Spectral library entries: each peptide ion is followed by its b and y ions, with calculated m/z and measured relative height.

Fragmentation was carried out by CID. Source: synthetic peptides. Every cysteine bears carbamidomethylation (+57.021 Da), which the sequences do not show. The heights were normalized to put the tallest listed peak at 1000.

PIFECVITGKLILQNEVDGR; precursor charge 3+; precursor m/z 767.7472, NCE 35
<pre>
(232.1404 m/z, 226) (y2)
(288.1428 m/z, 8) (y5++)
(345.1643 m/z, 44) (y6++)
(347.1674 m/z, 164) (y3)
(358.2125 m/z, 199) (b3)
(409.1936 m/z, 78) (y7++)
(446.2358 m/z, 269) (y4)
(465.7356 m/z, 115) (y8++)
(487.2551 m/z, 258) (b4)
(522.2776 m/z, 109) (y9++)
(573.3048 m/z, 58) (b10++)
(575.2784 m/z, 217) (y5)
(629.8469 m/z, 540) (b11++)
(642.8671 m/z, 92) (y11++)
(647.2858 m/z, 262) (b5)
(671.3779 m/z, 526) (y12++)
(686.3889 m/z, 700) (b12++)
(689.3213 m/z, 749) (y6)
(721.9017 m/z, 827) (y13++)
(742.9309 m/z, 139) (b13++)
(746.3542 m/z, 887) (b6)
(778.4437 m/z, 266) (y14++)
(806.9602 m/z, 78) (b14++)
(817.3799 m/z, 521) (y7)
(827.9780 m/z, 190) (y15++)
(859.4382 m/z, 539) (b7)
(863.9816 m/z, 192) (b15++)
(907.9933 m/z, 1000) (y16++)
(928.5029 m/z, 414) (b16++)
(930.4639 m/z, 924) (y8)
(960.4859 m/z, 348) (b8)
(978.0372 m/z, 89) (b17++)
(1017.5074 m/z, 163) (b9)
(1035.5507 m/z, 392) (b18++)
(1043.5480 m/z, 365) (y9)
(1064.0614 m/z, 41) (b19++)
(1102.5908 m/z, 253) (y19++)
(1145.6023 m/z, 100) (b10)
(1156.6321 m/z, 191) (y10)
(1258.6864 m/z, 99) (b11)
(1284.7271 m/z, 24) (y11)
(1341.7485 m/z, 14) (y12)
(1371.7705 m/z, 131) (b12)
(1442.7961 m/z, 15) (y13)
(1484.8545 m/z, 42) (b13)
(1612.9131 m/z, 19) (b14)
</pre>

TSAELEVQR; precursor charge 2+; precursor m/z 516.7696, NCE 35
<pre>
(175.1190 m/z, 108) (y1)
(189.0870 m/z, 220) (b2)
(260.1241 m/z, 61) (b3)
(266.1479 m/z, 2) (y4++)
(303.1775 m/z, 298) (y2)
(322.6899 m/z, 15) (y5++)
(387.2112 m/z, 11) (y6++)
(389.1667 m/z, 341) (b4)
(402.2459 m/z, 500) (y3)
(422.7298 m/z, 326) (y7++)
(466.2458 m/z, 162) (y8++)
(502.2508 m/z, 327) (b5)
(531.2885 m/z, 1000) (y4)
(631.2933 m/z, 175) (b6)
(644.3726 m/z, 963) (y5)
(730.3618 m/z, 151) (b7)
(773.4152 m/z, 526) (y6)
(844.4523 m/z, 945) (y7)
(858.4203 m/z, 135) (b8)
(931.4843 m/z, 39) (y8)
</pre>

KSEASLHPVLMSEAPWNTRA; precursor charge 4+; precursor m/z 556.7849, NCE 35
<pre>
(173.0921 m/z, 1) (b3++)
(174.1055 m/z, 1) (y3++)
(216.1343 m/z, 1) (b2)
(231.1270 m/z, 1) (y4++)
(246.1561 m/z, 3) (y2)
(252.1266 m/z, 1) (b5++)
(284.1521 m/z, 25) (b8+++)
(317.1749 m/z, 1) (b9+++)
(324.1666 m/z, 3) (y5++)
(345.1768 m/z, 2) (b3)
(347.2037 m/z, 19) (y3)
(372.6930 m/z, 557) (y6++)
(377.1981 m/z, 3) (b7++)
(398.5497 m/z, 11) (b11+++)
(408.2116 m/z, 77) (y7++)
(416.2140 m/z, 3) (b4)
(427.5604 m/z, 5) (b12+++)
(461.2467 m/z, 90) (y4)
(470.5746 m/z, 25) (b13+++)
(475.2587 m/z, 5) (b9++)
(494.2537 m/z, 67) (b14+++)
(503.2460 m/z, 17) (b5)
(516.2489 m/z, 5) (y9++)
(526.6046 m/z, 35) (b15+++)
(531.8007 m/z, 17) (b10++)
(536.9366 m/z, 9) (y14+++)
(574.6312 m/z, 4) (y15+++)
(581.7691 m/z, 4) (y10++)
(588.6310 m/z, 29) (b16+++)
(597.3210 m/z, 46) (b11++)
(616.3301 m/z, 2) (b6)
(626.6453 m/z, 9) (b17+++)
(627.3210 m/z, 8) (y17+++)
(638.3112 m/z, 5) (y11++)
(640.8370 m/z, 22) (b12++)
(647.3260 m/z, 61) (y5)
(660.3279 m/z, 21) (b18+++)
(670.3351 m/z, 7) (y18+++)
(687.8453 m/z, 5) (y12++)
(699.3458 m/z, 14) (y19+++)
(705.3583 m/z, 399) (b13++)
(712.3616 m/z, 60) (b19+++)
(736.3718 m/z, 5) (y13++)
(740.8768 m/z, 1000) (b14++)
(744.3787 m/z, 187) (y6)
(753.3890 m/z, 8) (b7)
(789.4033 m/z, 39) (b15++)
(815.4158 m/z, 6) (y7)
(850.4418 m/z, 1) (b8)
(861.4432 m/z, 3) (y15++)
(882.4429 m/z, 6) (b16++)
(939.4644 m/z, 1) (b17++)
(940.4778 m/z, 1) (y17++)
(944.4584 m/z, 2) (y8)
(949.5101 m/z, 1) (b9)
(1031.4905 m/z, 1) (y9)
(1062.5942 m/z, 1) (b10)
(1193.6348 m/z, 1) (b11)
(1280.6667 m/z, 1) (b12)
</pre>

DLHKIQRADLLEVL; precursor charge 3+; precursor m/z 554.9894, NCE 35
<pre>
(229.1183 m/z, 10) (b2)
(231.1703 m/z, 54) (y2)
(247.6397 m/z, 1) (b4++)
(304.1818 m/z, 3) (b5++)
(360.2129 m/z, 9) (y3)
(366.1772 m/z, 5) (b3)
(368.2110 m/z, 1) (b6++)
(446.2616 m/z, 3) (b7++)
(473.2970 m/z, 14) (y4)
(481.7802 m/z, 7) (b8++)
(494.2722 m/z, 4) (b4)
(528.8060 m/z, 14) (y9++)
(539.2936 m/z, 21) (b9++)
(585.3481 m/z, 1) (y10++)
(586.3810 m/z, 6) (y5)
(595.8356 m/z, 10) (b10++)
(607.3562 m/z, 4) (b5)
(649.3956 m/z, 8) (y11++)
(652.3777 m/z, 147) (b11++)
(716.8990 m/z, 659) (b12++)
(717.9250 m/z, 671) (y12++)
(735.4148 m/z, 4) (b6)
(766.4332 m/z, 1000) (b13++)
(772.4451 m/z, 1) (y7)
(774.4670 m/z, 6) (y13++)
(891.5159 m/z, 4) (b7)
(928.5462 m/z, 1) (y8)
(962.5530 m/z, 2) (b8)
(1077.5800 m/z, 1) (b9)
(1303.7480 m/z, 1) (b11)
</pre>

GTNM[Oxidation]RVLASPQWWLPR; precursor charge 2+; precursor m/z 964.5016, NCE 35
<pre>
(272.1717 m/z, 21) (y2)
(385.2558 m/z, 62) (y3)
(420.1548 m/z, 12) (b4)
(430.2263 m/z, 12) (b8++)
(473.7424 m/z, 18) (b9++)
(522.2687 m/z, 15) (b10++)
(535.2825 m/z, 18) (y8++)
(571.3351 m/z, 84) (y4)
(576.2559 m/z, 109) (b5)
(586.2980 m/z, 14) (b11++)
(627.3431 m/z, 10) (y10++)
(675.3243 m/z, 92) (b6)
(679.3377 m/z, 26) (b12++)
(754.9279 m/z, 67) (y12++)
(757.4144 m/z, 32) (y5)
(772.3774 m/z, 92) (b13++)
(788.4083 m/z, 63) (b7)
(828.4456 m/z, 30) (y13++)
(859.4454 m/z, 152) (b8)
(877.4458 m/z, 65) (b15++)
(885.4670 m/z, 48) (y14++)
(885.4730 m/z, 48) (y6)
(946.4775 m/z, 1000) (b9)
(982.5258 m/z, 260) (y7)
(1043.5303 m/z, 8) (b10)
(1069.5577 m/z, 226) (y8)
(1140.5948 m/z, 182) (y9)
(1171.5889 m/z, 29) (b11)
(1253.6790 m/z, 183) (y10)
(1352.7473 m/z, 201) (y11)
(1357.6681 m/z, 35) (b12)
(1543.7474 m/z, 49) (b13)
(1656.8315 m/z, 66) (b14)
</pre>

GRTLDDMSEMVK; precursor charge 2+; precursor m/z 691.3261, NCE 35
<pre>
(214.1299 m/z, 23) (b2)
(246.1812 m/z, 93) (y2)
(315.1775 m/z, 22) (b3)
(329.6614 m/z, 1) (b6++)
(377.2217 m/z, 152) (y3)
(395.1816 m/z, 28) (b7++)
(420.1855 m/z, 7) (y7++)
(428.2616 m/z, 66) (b4)
(477.6990 m/z, 29) (y8++)
(503.2189 m/z, 319) (b9++)
(506.2643 m/z, 58) (y4)
(534.2410 m/z, 6) (y9++)
(543.2885 m/z, 801) (b5)
(568.7392 m/z, 55) (b10++)
(584.7648 m/z, 27) (y10++)
(593.2963 m/z, 70) (y5)
(618.2734 m/z, 50) (b11++)
(662.8154 m/z, 33) (y11++)
(724.3368 m/z, 741) (y6)
(789.3560 m/z, 149) (b7)
(839.3638 m/z, 712) (y7)
(876.3880 m/z, 97) (b8)
(954.3907 m/z, 111) (y8)
(1005.4306 m/z, 836) (b9)
(1067.4747 m/z, 41) (y9)
(1136.4711 m/z, 709) (b10)
(1168.5225 m/z, 130) (y10)
(1235.5394 m/z, 1000) (b11)
</pre>

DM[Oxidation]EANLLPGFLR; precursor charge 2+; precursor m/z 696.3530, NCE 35
<pre>
(263.0696 m/z, 21) (b2)
(288.2030 m/z, 33) (y2)
(392.1122 m/z, 25) (b3)
(408.2605 m/z, 1) (y7++)
(435.2714 m/z, 10) (y3)
(463.1493 m/z, 42) (b4)
(465.2820 m/z, 1) (y8++)
(492.2929 m/z, 24) (y4)
(500.8005 m/z, 1) (y9++)
(565.3218 m/z, 4) (y10++)
(577.1923 m/z, 40) (b5)
(589.3456 m/z, 1000) (y5)
(690.2763 m/z, 29) (b6)
(702.4297 m/z, 182) (y6)
(803.3604 m/z, 391) (b7)
(815.5138 m/z, 62) (y7)
(900.4131 m/z, 6) (b8)
(929.5567 m/z, 96) (y8)
(957.4346 m/z, 4) (b9)
(1000.5938 m/z, 32) (y9)
(1104.5031 m/z, 40) (b10)
(1129.6365 m/z, 36) (y10)
(1217.5870 m/z, 16) (b11)
</pre>

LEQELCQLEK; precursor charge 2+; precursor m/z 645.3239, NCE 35
<pre>
(243.1339 m/z, 257) (b2)
(276.1554 m/z, 132) (y2)
(339.1680 m/z, 2) (y5++)
(371.1925 m/z, 180) (b3)
(389.2395 m/z, 154) (y3)
(395.7100 m/z, 36) (y6++)
(460.2313 m/z, 5) (y7++)
(500.2351 m/z, 265) (b4)
(517.2980 m/z, 261) (y4)
(524.2606 m/z, 794) (y8++)
(588.7819 m/z, 88) (y9++)
(613.3192 m/z, 419) (b5)
(677.3287 m/z, 1000) (y5)
(773.3498 m/z, 118) (b6)
(790.4128 m/z, 565) (y6)
(901.4084 m/z, 146) (b7)
(919.4553 m/z, 558) (y7)
(1014.4924 m/z, 242) (b8)
(1047.5139 m/z, 684) (y8)
(1143.5350 m/z, 424) (b9)
(1176.5565 m/z, 26) (y9)
</pre>

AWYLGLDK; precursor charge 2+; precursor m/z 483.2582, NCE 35
<pre>
(147.1128 m/z, 4) (y1)
(258.1237 m/z, 407) (b2)
(262.1397 m/z, 16) (y2)
(354.7000 m/z, 6) (y6++)
(375.2238 m/z, 12) (y3)
(421.1870 m/z, 124) (b3)
(432.2453 m/z, 155) (y4)
(447.7396 m/z, 54) (y7++)
(534.2711 m/z, 60) (b4)
(545.3293 m/z, 175) (y5)
(591.2925 m/z, 9) (b5)
(704.3766 m/z, 20) (b6)
(708.3926 m/z, 1000) (y6)
(819.4036 m/z, 15) (b7)
(894.4720 m/z, 10) (y7)
</pre>

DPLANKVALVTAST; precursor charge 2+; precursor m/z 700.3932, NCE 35
<pre>
(207.0975 m/z, 24) (y2)
(213.0870 m/z, 2) (b2)
(278.1347 m/z, 15) (y3)
(326.1711 m/z, 25) (b3)
(379.1823 m/z, 248) (y4)
(397.2082 m/z, 44) (b4)
(405.2294 m/z, 2) (b8++)
(445.2713 m/z, 1) (y9++)
(461.7715 m/z, 15) (b9++)
(478.2508 m/z, 86) (y5)
(511.2511 m/z, 110) (b5)
(511.3057 m/z, 110) (b10++)
(561.8295 m/z, 128) (b11++)
(591.3348 m/z, 141) (y6)
(594.3533 m/z, 6) (y12++)
(597.3481 m/z, 201) (b12++)
(639.3461 m/z, 41) (b6)
(640.8641 m/z, 537) (b13++)
(642.8797 m/z, 64) (y13++)
(662.3719 m/z, 43) (y7)
(738.4145 m/z, 78) (b7)
(761.4404 m/z, 21) (y8)
(809.4516 m/z, 170) (b8)
(889.5353 m/z, 12) (y9)
(922.5356 m/z, 243) (b9)
(1003.5782 m/z, 54) (y10)
(1021.6041 m/z, 1000) (b10)
(1074.6154 m/z, 21) (y11)
(1122.6517 m/z, 106) (b11)
(1187.6995 m/z, 2) (y12)
(1193.6888 m/z, 104) (b12)
(1280.7208 m/z, 2) (b13)
</pre>

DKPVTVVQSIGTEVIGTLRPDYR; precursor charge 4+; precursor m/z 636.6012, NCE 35
<pre>
(227.1082 m/z, 2) (y3++)
(236.1259 m/z, 1) (y5+++)
(244.1292 m/z, 19) (b2)
(271.1526 m/z, 2) (b5++)
(273.8206 m/z, 1) (y6+++)
(307.5031 m/z, 1) (y7+++)
(320.6869 m/z, 8) (b6++)
(326.5103 m/z, 2) (y8+++)
(338.1823 m/z, 57) (y2)
(341.1819 m/z, 1) (b3)
(353.6852 m/z, 4) (y5++)
(370.2211 m/z, 53) (b7++)
(397.2278 m/z, 8) (y10+++)
(410.2272 m/z, 10) (y6++)
(434.2504 m/z, 47) (b8++)
(440.2420 m/z, 15) (y11+++)
(440.2504 m/z, 15) (b4)
(453.2092 m/z, 3) (y3)
(460.7511 m/z, 54) (y7++)
(473.9245 m/z, 30) (y12+++)
(477.7664 m/z, 71) (b9++)
(489.2618 m/z, 52) (y8++)
(530.6264 m/z, 34) (y14+++)
(534.3084 m/z, 132) (b10++)
(541.2980 m/z, 22) (b5)
(545.8038 m/z, 28) (y9++)
(550.2620 m/z, 25) (y4)
(559.6370 m/z, 14) (y15+++)
(562.8192 m/z, 33) (b11++)
(595.3380 m/z, 60) (y10++)
(602.3232 m/z, 54) (y16+++)
(613.3430 m/z, 21) (b12++)
(635.3461 m/z, 1) (y17+++)
(640.3665 m/z, 42) (b6)
(659.8593 m/z, 47) (y11++)
(668.3688 m/z, 6) (y18+++)
(697.7318 m/z, 6) (b20+++)
(706.3631 m/z, 3) (y5)
(710.3832 m/z, 123) (y12++)
(727.3985 m/z, 18) (b14++)
(735.0742 m/z, 8) (y20+++)
(738.8939 m/z, 1000) (y13++)
(739.4349 m/z, 1000) (b7)
(783.9405 m/z, 18) (b15++)
(795.4359 m/z, 161) (y14++)
(812.4512 m/z, 25) (b16++)
(819.4471 m/z, 3) (y6)
(862.9751 m/z, 3) (b17++)
(867.4935 m/z, 24) (b8)
(920.4948 m/z, 1) (y7)
(952.5154 m/z, 8) (y17++)
(954.5255 m/z, 21) (b9)
(977.5163 m/z, 1) (y8)
(997.5677 m/z, 4) (b19++)
(1002.0496 m/z, 1) (y18++)
(1046.0940 m/z, 1) (b20++)
(1067.6095 m/z, 4) (b10)
(1090.6003 m/z, 1) (y9)
(1124.6310 m/z, 4) (b11)
(1185.1392 m/z, 1) (b22++)
(1189.6688 m/z, 1) (y10)
</pre>

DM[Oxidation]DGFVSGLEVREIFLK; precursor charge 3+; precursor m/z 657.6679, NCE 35
<pre>
(204.1363 m/z, 1) (y3++)
(260.1969 m/z, 4) (y2)
(263.0696 m/z, 53) (b2)
(325.1996 m/z, 3) (y5++)
(378.0966 m/z, 34) (b3)
(403.2502 m/z, 5) (y6++)
(407.2653 m/z, 6) (y3)
(435.1180 m/z, 18) (b4)
(452.7844 m/z, 15) (y7++)
(517.3057 m/z, 16) (y8++)
(520.3494 m/z, 8) (y4)
(573.8477 m/z, 14) (y9++)
(582.1865 m/z, 57) (b5)
(602.3585 m/z, 64) (y10++)
(645.8745 m/z, 261) (y11++)
(649.3920 m/z, 20) (y5)
(661.8059 m/z, 1) (b12++)
(681.2549 m/z, 23) (b6)
(695.4086 m/z, 257) (y12++)
(726.3272 m/z, 6) (b13++)
(768.2869 m/z, 11) (b7)
(768.9429 m/z, 165) (y13++)
(782.8692 m/z, 5) (b14++)
(797.4536 m/z, 368) (y14++)
(805.4930 m/z, 2) (y6)
(854.9670 m/z, 1000) (y15++)
(856.4034 m/z, 188) (b15++)
(904.5615 m/z, 6) (y7)
(912.9455 m/z, 10) (b16++)
(928.4847 m/z, 2) (y16++)
(938.3924 m/z, 9) (b9)
(1033.6040 m/z, 1) (y8)
(1067.4351 m/z, 3) (b10)
(1146.6881 m/z, 1) (y9)
(1166.5034 m/z, 1) (b11)
(1203.7096 m/z, 1) (y10)
(1290.7416 m/z, 1) (y11)
(1451.6471 m/z, 1) (b13)
(1564.7312 m/z, 1) (b14)
</pre>